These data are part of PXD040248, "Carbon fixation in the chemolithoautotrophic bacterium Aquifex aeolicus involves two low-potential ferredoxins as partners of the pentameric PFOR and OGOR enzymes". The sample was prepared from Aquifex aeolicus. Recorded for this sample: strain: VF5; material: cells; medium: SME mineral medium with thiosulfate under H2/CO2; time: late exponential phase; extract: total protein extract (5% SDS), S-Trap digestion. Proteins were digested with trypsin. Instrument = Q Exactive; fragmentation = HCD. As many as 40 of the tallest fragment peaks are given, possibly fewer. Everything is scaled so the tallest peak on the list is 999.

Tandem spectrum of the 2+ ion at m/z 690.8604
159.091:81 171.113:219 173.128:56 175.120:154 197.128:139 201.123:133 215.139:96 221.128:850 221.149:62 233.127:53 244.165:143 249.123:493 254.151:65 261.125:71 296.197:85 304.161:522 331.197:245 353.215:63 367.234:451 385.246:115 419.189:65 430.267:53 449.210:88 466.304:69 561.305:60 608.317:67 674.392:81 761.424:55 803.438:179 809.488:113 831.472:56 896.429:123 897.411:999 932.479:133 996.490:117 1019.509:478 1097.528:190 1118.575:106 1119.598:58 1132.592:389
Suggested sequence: TFISEELMVSPK
How sure: very high, 99%
Not ruled out: n/a
Elemental formula: C62H101N13O20S; Error: +4.0 ppm; Matched intensity: 43%; Bond coverage: 9 of 11; Protein: Malate dehydrogenase 1 (mdh1, O67655); Residues: 169-180; Organism: Aquifex aeolicus; Neutral mass: 1379.706 Da; Residues whose order the peaks leave open: T1-F2, P11-K12
Fragment matches:
159.091 81 none
171.113 219 none
173.128 56 IS-CO internal
175.120 154 none
197.128 139 none
201.123 133 IS internal
215.139 96 none
221.128 850 a2
221.149 62 none
233.127 53 none
244.165 143 y2
249.123 493 b2
254.151 65 none
261.125 71 none
296.197 85 none
304.161 522 none
331.197 245 y3
353.215 63 none
367.234 451 none
385.246 115 none
419.189 65 none
430.267 53 y4
449.210 88 none
466.304 69 none
561.305 60 y5
608.317 67 none
674.392 81 y6
761.424 55 none
803.438 179 y7
809.488 113 none
831.472 56 none
896.429 123 none
897.411 999 none
932.479 133 y8
996.490 117 none
1019.509 478 y9
1097.528 190 none
1118.575 106 none
1119.598 58 none
1132.592 389 y10